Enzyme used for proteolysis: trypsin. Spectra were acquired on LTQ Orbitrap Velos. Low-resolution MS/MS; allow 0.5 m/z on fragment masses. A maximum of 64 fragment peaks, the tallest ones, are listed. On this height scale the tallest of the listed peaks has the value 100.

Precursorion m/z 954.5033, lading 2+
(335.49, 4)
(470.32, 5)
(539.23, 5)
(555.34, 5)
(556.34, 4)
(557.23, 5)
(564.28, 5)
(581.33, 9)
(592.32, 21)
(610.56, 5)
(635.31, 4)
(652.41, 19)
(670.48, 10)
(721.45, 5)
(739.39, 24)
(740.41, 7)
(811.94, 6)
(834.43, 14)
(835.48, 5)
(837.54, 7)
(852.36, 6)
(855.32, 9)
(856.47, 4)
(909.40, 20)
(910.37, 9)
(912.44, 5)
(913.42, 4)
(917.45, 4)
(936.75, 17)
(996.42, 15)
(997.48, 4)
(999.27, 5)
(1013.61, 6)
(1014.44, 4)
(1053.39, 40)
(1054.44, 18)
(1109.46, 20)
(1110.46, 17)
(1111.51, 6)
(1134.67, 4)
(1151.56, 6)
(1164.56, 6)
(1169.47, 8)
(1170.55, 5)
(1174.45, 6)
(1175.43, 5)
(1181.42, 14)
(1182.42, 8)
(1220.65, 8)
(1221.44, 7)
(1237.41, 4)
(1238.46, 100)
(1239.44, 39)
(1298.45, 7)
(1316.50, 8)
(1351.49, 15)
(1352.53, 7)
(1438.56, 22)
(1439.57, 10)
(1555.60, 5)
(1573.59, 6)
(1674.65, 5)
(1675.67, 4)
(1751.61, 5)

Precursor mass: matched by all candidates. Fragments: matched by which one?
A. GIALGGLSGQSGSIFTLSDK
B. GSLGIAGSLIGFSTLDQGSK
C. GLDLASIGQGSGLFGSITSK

C, GLDLASIGQGSGLFGSITSK. The number of matched b and y ions is 6 for A, 5 for B and 22 for C.

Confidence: 99%
Ion assignments:
b(5): 470.32
b(6)-18: 539.23
b(6): 557.23
y(6): 592.32
b(7)-18: 652.41
b(7): 670.48
y(7): 739.39
y(7) iso1: 740.41
y(17)^2+: 811.94
y(8)-18: 834.43
y(8)-18 iso1: 835.48
y(8): 852.36
b(9): 855.32
b(9) iso1: 856.47
y(9): 909.40
y(9) iso1: 910.37
b(10): 912.44
y(10): 996.42
y(10) iso1: 997.48
b(11): 999.27
y(11): 1053.39
y(11) iso1: 1054.44
b(13)-18: 1151.56
y(12)-17: 1164.56
b(13): 1169.47
b(13) iso1: 1170.55
y(12): 1181.42
y(12) iso1: 1182.42
y(13)-18: 1220.65
y(13): 1238.46
y(13) iso1: 1239.44
b(14)-18: 1298.45
b(14): 1316.50
y(14): 1351.49
y(14) iso1: 1352.53
y(15): 1438.56
y(15) iso1: 1439.57
b(17)-18: 1555.60
b(17): 1573.59
b(18): 1674.65
b(18) iso1: 1675.67